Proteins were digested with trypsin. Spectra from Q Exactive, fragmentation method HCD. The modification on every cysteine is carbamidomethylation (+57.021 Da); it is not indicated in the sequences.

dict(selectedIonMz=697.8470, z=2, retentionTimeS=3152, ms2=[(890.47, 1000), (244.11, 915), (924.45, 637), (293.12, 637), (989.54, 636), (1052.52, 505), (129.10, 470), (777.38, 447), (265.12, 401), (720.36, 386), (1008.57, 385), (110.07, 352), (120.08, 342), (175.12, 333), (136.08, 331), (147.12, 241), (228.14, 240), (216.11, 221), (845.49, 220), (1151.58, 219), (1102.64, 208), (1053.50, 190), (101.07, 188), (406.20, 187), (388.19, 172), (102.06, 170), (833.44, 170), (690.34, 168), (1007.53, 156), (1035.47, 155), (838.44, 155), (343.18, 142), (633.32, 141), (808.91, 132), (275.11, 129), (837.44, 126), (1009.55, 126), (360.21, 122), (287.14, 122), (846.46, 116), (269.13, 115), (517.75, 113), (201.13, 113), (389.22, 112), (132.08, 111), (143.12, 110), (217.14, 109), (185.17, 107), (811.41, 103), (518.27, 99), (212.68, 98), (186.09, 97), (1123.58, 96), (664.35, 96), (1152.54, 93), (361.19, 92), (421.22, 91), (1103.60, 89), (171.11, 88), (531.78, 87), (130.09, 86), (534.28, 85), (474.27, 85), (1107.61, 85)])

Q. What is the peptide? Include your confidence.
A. GWVQFSSEEGLR
Confidence: almost certain, 99%

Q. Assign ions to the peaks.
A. 101.07: imm Q, 102.06: imm E, 120.08: imm F, 175.12: y1, 216.11: a2, 244.11: b2, 343.18: b3, 474.27: y4, 517.75: y9-H2O(2+), 690.34: y6, 777.38: y7, 924.45: y8, 1035.47: y9-NH3, 1052.52: y9, 1151.58: y10

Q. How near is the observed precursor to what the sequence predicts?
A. The calculated m/z comes out at 697.8386, for an error of +12.1 ppm.

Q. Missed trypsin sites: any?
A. None.

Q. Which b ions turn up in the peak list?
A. b2 and b3.

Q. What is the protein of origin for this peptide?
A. SRA stem-loop-interacting RNA-binding protein, mitochondrial (SLIRP, Q9GZT3), residues 63 to 74.